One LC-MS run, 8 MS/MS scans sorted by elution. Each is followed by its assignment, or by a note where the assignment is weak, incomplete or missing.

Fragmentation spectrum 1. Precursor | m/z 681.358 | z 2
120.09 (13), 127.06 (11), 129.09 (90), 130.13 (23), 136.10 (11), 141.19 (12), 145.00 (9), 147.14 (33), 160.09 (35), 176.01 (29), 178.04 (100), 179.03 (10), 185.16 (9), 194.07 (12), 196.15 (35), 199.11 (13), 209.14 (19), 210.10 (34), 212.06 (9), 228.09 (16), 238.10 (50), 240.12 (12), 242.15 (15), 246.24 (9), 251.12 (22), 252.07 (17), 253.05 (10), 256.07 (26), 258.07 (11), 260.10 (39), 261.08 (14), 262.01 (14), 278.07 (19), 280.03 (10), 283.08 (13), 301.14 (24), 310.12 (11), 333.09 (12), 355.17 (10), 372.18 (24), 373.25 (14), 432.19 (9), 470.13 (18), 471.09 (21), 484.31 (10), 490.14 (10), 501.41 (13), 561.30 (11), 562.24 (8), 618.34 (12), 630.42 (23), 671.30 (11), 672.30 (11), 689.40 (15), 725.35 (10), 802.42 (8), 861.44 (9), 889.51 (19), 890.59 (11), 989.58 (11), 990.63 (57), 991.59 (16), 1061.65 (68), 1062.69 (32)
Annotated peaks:
147.14	y1
260.10	y2
501.41	y4
630.42	y5
889.51	y7
990.63	y8
1061.65	y9
301.14	b2
372.18	b3
861.44	b7
989.58	b8
129.09	y1-H2O
484.31	y4-NH3
283.08	b2-H2O
355.17	b3-NH3
145.00	a1
890.59	y7 iso1
991.59	y8 iso1
1062.69	y9 iso1
Potential peptides:
1. (+57.02)-DKATC(+57.02)VEQILK (unlikely, 25%)
2. D(+57.02)KATC(+57.02)VEQILK (unlikely, 25%)
3. DK(+57.02)ATC(+57.02)VEQILK (unlikely, 20%)
Same sequence; the site is what is uncertain.

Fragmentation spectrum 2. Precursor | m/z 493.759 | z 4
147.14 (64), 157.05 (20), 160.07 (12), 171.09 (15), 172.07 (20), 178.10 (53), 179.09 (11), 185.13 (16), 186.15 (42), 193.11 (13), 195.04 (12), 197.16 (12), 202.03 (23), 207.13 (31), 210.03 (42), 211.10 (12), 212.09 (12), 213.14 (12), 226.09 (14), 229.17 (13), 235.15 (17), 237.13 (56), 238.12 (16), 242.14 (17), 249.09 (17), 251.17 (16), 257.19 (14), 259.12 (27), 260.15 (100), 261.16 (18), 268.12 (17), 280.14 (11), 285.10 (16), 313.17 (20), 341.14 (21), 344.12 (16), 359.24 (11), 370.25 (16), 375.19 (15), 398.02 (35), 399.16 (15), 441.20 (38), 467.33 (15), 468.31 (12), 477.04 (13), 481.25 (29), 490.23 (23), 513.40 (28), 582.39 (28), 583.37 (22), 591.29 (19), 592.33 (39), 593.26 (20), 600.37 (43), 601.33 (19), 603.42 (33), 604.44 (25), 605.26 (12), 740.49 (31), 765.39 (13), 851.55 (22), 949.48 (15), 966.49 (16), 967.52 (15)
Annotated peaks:
147.14	y1
260.15	y2
375.19	y3
490.23	y4
603.42	y5
740.49	y6
186.15	b1
285.10	b2
513.40	b4
600.37	b5
582.39	b5-H2O
370.25	a3
257.19	a2 or b4²⁺
601.33	b5 iso1
Potential peptides:
1. (+57.02)-KVLDSFSNGVQHLDDLK (likely, 70%)

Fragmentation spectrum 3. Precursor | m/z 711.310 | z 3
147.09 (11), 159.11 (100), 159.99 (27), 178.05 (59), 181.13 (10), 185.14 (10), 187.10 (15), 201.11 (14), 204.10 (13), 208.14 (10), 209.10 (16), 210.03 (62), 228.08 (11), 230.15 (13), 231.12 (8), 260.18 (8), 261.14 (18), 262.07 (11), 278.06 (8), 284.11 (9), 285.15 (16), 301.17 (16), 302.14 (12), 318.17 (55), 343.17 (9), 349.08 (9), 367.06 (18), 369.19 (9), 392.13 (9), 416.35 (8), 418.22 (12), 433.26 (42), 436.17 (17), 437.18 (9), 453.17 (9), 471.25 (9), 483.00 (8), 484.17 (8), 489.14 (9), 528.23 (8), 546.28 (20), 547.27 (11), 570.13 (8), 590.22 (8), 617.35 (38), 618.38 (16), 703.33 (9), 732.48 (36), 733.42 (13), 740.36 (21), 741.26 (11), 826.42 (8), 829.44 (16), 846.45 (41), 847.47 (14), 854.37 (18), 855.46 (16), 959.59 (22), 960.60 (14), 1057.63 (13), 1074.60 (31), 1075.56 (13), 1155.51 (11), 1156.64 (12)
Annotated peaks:
147.09	y1
204.10	y2
261.14	y3
318.17	y4
433.26	y5
546.28	y6
617.35	y7
732.48	y8
846.45	y9
959.59	y10
1074.60	y11
471.25	b5
528.23	b6
187.10	y2-NH3
301.17	y4-NH3
416.35	y5-NH3
829.44	y9-NH3
208.14	b2-H2O
209.10	b2-NH3
453.17	b5-H2O
740.36	b8-H2O
854.37	b9-H2O
1155.51	b11-H2O
159.11	Imm-W
618.38	y7 iso1
733.42	y8 iso1
741.26	b8-H2O iso1
847.47	y9 iso1
960.60	y10 iso1
1075.56	y11 iso1
Potential peptides:
1. QPGTSGN(+0.98)DNWDLNDALDGGGK (likely, 65%)
2. QPGTSGNDN(+0.98)WDLNDALDGGGK (unlikely, 20%)
3. QPGTSGNDNWDLN(+0.98)DALDGGGK (unlikely, 5%)
Same sequence; the site is what is uncertain.

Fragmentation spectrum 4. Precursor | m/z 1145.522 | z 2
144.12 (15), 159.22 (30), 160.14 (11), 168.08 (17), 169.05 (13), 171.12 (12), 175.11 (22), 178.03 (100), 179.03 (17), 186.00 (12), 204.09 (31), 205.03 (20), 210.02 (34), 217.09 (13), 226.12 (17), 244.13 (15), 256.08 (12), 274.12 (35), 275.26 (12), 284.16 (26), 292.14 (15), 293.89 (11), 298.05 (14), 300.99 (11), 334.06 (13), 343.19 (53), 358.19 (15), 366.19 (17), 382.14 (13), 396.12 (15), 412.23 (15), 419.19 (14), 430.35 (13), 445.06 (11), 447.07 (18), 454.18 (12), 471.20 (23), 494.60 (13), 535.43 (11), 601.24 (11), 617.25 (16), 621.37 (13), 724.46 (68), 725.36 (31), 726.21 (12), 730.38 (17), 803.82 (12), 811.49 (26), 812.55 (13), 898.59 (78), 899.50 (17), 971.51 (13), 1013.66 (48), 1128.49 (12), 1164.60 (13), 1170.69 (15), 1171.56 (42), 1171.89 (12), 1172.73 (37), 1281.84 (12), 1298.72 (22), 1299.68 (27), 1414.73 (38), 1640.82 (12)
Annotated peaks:
175.11	y1
343.19	y3
471.20	y4
724.46	y7
811.49	y8
898.59	y9
1013.66	y10
1171.56	y12
1299.68	y14
1414.73	y15
171.12	b2
454.18	y4-NH3
1640.82	y17-NH3
730.38	b6-NH3
419.19	a4
159.22	Imm-W
725.36	y7 iso1
812.55	y8 iso1
899.50	y9 iso1
Potential peptides:
1. IGFEWNEDGAGTN(+0.98)SSPGVQPAR (probable, 95%)
Formula: C98H144N28O36 | Bonds covered: 11 of 21 | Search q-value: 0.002

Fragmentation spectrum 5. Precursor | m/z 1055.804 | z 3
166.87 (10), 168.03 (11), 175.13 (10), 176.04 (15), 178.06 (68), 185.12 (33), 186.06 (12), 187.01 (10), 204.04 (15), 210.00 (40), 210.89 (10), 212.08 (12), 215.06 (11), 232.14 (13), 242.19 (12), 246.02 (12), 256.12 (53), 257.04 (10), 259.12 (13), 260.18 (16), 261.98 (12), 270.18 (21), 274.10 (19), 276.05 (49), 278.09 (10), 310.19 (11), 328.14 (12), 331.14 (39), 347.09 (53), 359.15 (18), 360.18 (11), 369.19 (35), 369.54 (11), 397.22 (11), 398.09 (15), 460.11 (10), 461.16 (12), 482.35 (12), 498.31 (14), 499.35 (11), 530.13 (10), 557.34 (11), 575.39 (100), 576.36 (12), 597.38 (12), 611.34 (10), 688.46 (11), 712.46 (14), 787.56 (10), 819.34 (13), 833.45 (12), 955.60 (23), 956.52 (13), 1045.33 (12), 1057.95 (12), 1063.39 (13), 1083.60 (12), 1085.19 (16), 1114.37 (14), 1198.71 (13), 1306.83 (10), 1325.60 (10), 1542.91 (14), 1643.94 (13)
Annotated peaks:
310.19	y2
397.22	y3
498.31	y4
597.38	y5
712.46	y6
955.60	y9
1083.60	y10
1198.71	y11
1542.91	y14
1643.94	y15
276.05	b2
347.09	b3
575.39	b5
819.34	b7
557.34	b5-H2O
576.36	b5 iso1
956.52	y9 iso1
Potential peptides:
1. DC(+57.02)ALDEDTC(+57.02)VVIMTETNN(+0.98)KGSVDVTSYK (probable, 85%)
2. DC(+57.02)ALDEDTC(+57.02)VVIMTETN(+0.98)NKGSVDVTSYK (unlikely, 10%)
Same sequence; the site is what is uncertain.
Formula: C129H209N33O53S3 | Bonds covered: 14 of 27 | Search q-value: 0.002

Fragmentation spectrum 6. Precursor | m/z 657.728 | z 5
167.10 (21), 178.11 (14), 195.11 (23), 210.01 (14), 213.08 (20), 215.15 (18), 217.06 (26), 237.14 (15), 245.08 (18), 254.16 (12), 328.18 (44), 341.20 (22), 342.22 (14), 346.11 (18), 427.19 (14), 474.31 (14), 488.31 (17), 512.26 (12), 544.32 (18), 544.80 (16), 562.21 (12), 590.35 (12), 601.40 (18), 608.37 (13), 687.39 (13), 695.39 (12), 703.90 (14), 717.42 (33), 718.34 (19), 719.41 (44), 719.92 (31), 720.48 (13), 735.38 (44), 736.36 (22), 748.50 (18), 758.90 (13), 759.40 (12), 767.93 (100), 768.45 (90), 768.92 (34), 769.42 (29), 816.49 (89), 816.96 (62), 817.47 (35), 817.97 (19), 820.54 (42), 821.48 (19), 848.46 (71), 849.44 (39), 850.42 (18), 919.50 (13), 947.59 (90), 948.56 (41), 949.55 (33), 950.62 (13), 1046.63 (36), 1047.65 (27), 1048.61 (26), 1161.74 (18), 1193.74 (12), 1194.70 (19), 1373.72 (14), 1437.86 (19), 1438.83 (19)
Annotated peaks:
341.20	y2
488.31	y3
601.40	y4
748.50	y5
1193.74	y9
1437.86	y11
719.41	y11²⁺
767.93	y12²⁺
816.49	y13²⁺
254.16	b2
735.38	b6
848.46	b7
474.31	b8²⁺
1161.74	b10
237.14	b2-NH3
544.32	b4-NH3
717.42	b6-H2O
1373.72	b12-H2O
919.50	a8
544.80	y13³⁺ or y8-H2O²⁺
947.59	y15²⁺ or b8
1046.63	b9 or b18²⁺
736.36	b6 iso1
849.44	b7 iso1
1438.83	y11 iso1
Potential peptides:
1. RPC(+57.02)FSSLVVDETYVPPPFSDDKFIFH(+57.02)K (likely, 70%)

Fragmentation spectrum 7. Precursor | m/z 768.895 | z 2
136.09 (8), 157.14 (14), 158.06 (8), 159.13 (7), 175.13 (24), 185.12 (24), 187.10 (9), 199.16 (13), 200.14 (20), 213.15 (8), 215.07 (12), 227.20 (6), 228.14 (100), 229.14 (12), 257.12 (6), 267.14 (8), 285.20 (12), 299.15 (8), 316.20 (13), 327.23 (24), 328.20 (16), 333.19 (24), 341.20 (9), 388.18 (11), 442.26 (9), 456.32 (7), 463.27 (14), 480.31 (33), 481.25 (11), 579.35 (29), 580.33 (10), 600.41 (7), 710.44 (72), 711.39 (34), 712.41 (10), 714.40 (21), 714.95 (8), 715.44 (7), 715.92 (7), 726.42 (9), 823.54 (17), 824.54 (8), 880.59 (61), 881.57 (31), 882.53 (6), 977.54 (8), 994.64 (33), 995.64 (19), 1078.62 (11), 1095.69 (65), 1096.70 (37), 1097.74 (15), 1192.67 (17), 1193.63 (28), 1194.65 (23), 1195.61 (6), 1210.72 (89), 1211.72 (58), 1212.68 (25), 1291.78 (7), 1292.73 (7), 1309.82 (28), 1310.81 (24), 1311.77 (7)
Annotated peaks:
175.13	y1
333.19	y3
480.31	y4
579.35	y5
710.44	y6
823.54	y7
880.59	y8
994.64	y9
1095.69	y10
1210.72	y11
1309.82	y12
228.14	b2
327.23	b3
442.26	b4
714.40	b7
157.14	y1-H2O
316.20	y3-NH3
463.27	y4-NH3
977.54	y9-NH3
1078.62	y10-NH3
1192.67	y11-H2O
1193.63	y11-NH3
1291.78	y12-H2O
1292.73	y12-NH3
200.14	a2
299.15	a3
481.25	y4 iso1
580.33	y5 iso1
711.39	y6 iso1
824.54	y7 iso1
881.57	y8 iso1
995.64	y9 iso1
1096.70	y10 iso1
1194.65	y11-NH3 iso1
1211.72	y11 iso1
1310.81	y12 iso1
Potential peptides:
1. (+43.01)-AIVDTNGIMVFGTR (probable, 85%)
Formula: C66H109N19O21S | Bonds covered: 11 of 13 | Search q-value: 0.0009

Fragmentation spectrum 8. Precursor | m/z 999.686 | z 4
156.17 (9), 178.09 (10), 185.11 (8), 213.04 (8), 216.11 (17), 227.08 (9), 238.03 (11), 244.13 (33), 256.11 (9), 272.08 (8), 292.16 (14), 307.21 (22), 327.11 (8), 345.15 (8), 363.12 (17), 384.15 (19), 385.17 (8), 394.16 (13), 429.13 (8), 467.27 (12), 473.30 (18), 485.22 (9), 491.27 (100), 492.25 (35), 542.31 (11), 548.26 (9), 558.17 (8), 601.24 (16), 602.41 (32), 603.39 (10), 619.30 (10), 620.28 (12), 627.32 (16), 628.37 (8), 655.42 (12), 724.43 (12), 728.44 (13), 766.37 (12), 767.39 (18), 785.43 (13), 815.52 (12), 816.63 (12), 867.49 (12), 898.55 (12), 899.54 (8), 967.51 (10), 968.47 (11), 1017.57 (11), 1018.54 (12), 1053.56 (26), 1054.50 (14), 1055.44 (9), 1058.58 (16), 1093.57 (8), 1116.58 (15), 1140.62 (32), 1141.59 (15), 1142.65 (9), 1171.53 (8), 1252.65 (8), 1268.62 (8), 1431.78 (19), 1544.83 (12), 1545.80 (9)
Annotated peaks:
307.21	y2
394.16	y3
491.27	y4
619.30	y5
766.37	y6
867.49	y7
1053.56	y9
1140.62	y10
1268.62	y11
1431.78	y12
1544.83	y13
244.13	b2
627.32	b6
728.44	b7
785.43	b8
898.55	b9
1058.58	b10
1017.57	b19²⁺
473.30	y4-H2O
602.41	y5-NH3
767.39	b8-H2O
1171.53	b11-H2O
216.11	a2
492.25	y4 iso1
603.39	y5-NH3 iso1
628.37	b6 iso1
899.54	b9 iso1
1054.50	y9 iso1
1141.59	y10 iso1
Potential peptides:
1. (+57.02)-ADPSAQTGIC(+57.02)MAVEGDNC(+57.02)VFDGVIYQSGETFQPSC(+57.02)K (likely, 65%)
2. AD(+57.02)PSAQTGIC(+57.02)MAVEGDNC(+57.02)VFDGVIYQSGETFQPSC(+57.02)K (unlikely, 5%)
Same sequence; the site is what is uncertain.

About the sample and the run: Peptides were generated by digestion with trypsin. Fragmentation | HCD. Fragment masses are of low resolution, good to about 0.5 m/z.